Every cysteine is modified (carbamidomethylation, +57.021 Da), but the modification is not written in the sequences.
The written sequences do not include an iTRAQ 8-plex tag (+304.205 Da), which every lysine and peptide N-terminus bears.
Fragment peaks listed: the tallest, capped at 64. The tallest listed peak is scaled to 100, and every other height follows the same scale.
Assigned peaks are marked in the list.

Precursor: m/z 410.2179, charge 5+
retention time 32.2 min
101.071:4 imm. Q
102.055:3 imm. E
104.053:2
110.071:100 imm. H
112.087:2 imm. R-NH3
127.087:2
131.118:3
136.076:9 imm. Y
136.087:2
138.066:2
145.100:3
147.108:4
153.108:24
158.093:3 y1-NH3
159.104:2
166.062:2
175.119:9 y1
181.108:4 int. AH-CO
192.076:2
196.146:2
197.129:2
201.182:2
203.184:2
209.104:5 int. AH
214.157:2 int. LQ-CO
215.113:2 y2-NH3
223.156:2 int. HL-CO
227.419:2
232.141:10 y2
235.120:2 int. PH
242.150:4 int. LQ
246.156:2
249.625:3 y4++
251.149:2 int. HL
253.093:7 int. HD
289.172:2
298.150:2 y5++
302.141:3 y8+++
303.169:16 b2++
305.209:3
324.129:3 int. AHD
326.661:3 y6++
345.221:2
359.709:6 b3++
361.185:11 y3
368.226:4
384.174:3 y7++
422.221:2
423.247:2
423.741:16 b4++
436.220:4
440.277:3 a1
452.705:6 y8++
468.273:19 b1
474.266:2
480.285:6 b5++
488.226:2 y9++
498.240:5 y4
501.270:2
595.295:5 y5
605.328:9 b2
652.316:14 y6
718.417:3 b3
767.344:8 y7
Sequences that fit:
* YHLQLLAHDGPHEGR	99%
Mods: only the fixed ones; Chemical formula: C84[13C]7H139N28[15N]O25; Theoretical neutral mass: 2046.0702 Da; Precursor error: -8.3 ppm; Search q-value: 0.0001; Order not fixed by the main ion series: none

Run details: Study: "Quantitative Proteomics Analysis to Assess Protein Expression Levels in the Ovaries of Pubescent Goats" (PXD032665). The origin of the sample is Capra hircus. Experimental condition: strain: Anhui white goat; material: ovary; itraq mix: prepubertal and pubertal ovaries. Protein cleavage by trypsin. The spectra were recorded on Q Exactive HF.